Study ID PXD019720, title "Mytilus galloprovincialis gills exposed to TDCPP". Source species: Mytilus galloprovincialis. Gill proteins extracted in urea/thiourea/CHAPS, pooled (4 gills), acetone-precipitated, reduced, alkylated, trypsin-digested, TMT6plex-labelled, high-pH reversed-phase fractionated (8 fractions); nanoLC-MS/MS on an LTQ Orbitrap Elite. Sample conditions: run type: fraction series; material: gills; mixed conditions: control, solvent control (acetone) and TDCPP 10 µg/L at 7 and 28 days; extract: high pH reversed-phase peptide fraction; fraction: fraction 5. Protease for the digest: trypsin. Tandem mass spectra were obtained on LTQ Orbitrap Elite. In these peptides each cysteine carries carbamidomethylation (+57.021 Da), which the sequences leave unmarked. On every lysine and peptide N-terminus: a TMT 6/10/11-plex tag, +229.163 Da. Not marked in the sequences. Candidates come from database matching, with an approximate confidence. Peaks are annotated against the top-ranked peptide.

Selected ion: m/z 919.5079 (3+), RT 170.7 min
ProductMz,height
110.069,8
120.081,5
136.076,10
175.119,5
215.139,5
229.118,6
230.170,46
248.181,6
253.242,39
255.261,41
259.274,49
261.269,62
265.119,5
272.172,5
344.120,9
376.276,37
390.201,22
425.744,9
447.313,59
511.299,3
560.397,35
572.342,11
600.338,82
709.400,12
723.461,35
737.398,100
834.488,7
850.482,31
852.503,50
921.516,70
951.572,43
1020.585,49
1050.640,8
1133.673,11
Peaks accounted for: 376.276: y1 +K; 447.313: y2 +A; 560.397: y3 +I; 723.461: y4 +Y; 852.503: y5 +E; 951.572: y6 +V; 1050.640: y7 +V; 390.201: b1 +C; 600.338: b3 +PL; 737.398: b4 +H; 850.482: b5 +I; 425.744: b5^2+; 921.516: b6 +A; 1020.585: b7 +V; 1133.673: b8 +L; 834.488: y5-H2O; 572.342: a3; 709.400: a4; 215.139: internal LT; 229.118: internal VE; 344.120: internal NND; 136.076: immonium Y; 230.170: cleaved tag
Possible peptides:
* CPLHIAVLTENNDVVEYIAK [firm]
PTMs: only the fixed ones; Molecular formula: C118[13C]8H204N28[15N]2O36S; Precursor error: +1.2 ppm; Taxon: Mytilus galloprovincialis; Measured neutral mass: 2755.502 Da; Stretches of unproven order: P2-L3, T9-D13